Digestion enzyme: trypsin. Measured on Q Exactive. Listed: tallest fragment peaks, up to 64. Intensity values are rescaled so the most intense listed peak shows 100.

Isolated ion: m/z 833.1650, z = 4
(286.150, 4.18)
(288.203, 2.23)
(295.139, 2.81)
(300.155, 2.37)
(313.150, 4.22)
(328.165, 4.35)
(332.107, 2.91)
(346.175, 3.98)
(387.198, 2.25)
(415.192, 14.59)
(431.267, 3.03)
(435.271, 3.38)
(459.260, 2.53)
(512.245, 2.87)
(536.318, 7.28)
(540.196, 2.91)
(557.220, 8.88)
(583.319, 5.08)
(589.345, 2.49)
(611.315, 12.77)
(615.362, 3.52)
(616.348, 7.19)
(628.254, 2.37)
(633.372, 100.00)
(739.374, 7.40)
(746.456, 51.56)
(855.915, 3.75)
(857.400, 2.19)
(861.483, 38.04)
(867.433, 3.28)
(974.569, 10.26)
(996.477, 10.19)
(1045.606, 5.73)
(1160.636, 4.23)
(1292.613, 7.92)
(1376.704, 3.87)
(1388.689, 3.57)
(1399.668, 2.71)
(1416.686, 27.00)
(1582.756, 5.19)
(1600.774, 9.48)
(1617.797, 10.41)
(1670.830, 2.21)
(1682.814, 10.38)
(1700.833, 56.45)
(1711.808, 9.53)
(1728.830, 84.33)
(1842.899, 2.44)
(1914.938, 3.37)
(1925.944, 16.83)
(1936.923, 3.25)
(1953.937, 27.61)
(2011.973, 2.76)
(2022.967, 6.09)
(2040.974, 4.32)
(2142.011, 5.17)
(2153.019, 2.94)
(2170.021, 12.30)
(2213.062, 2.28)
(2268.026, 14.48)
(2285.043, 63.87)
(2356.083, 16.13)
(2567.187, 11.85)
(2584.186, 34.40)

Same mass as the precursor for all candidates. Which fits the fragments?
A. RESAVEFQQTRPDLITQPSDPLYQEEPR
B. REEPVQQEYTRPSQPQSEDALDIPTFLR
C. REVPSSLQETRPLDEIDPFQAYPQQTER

Candidate B: REEPVQQEYTRPSQPQSEDALDIPTFLR. Matching the b and y ions to the spectrum gives 1 for A, 26 for B and 1 for C.

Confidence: very high
Fragment assignments: 288.203 is y2+, 435.271 is y3+, 536.318 is y4+, 633.372 is y5+, 746.456 is y6+, 861.483 is y7+, 974.569 is y8+, 1045.606 is y9+, 1160.636 is y10+, 1376.704 is y12+, 286.150 is b2+, 415.192 is b3+, 512.245 is b4+, 611.315 is b5+, 739.374 is b6+, 867.433 is b7+, 996.477 is b8+, 1416.686 is b11+, 1600.774 is b13+, 1728.830 is b14+, 1953.937 is b16+, 2040.974 is b17+, 2170.021 is b18+, 2285.043 is b19+, 2356.083 is b20+, 2584.186 is b22+, 615.362 is y5-H2O+, 616.348 is y5-NH3+, 1399.668 is b11-NH3+, 1582.756 is b13-H2O+, 1711.808 is b14-NH3+, 855.915 is b14-H2O++, 1936.923 is b16-NH3+, 2022.967 is b17-H2O+, 2268.026 is b19-NH3+, 2567.187 is b22-NH3+, 387.198 is a3+, 583.319 is a5+, 1388.689 is a11+, 1700.833 is a14+, 1925.944 is a16+, 2142.011 is a18+, 295.139 is internal PSQ-H2O, 300.155 is internal DAL, 313.150 is internal PSQ, 328.165 is internal PTF-H2O, 332.107 is internal SED, 346.175 is internal PTF, 459.260 is internal IPTF, 557.220 is internal PQSED, 628.254 is internal PQSEDA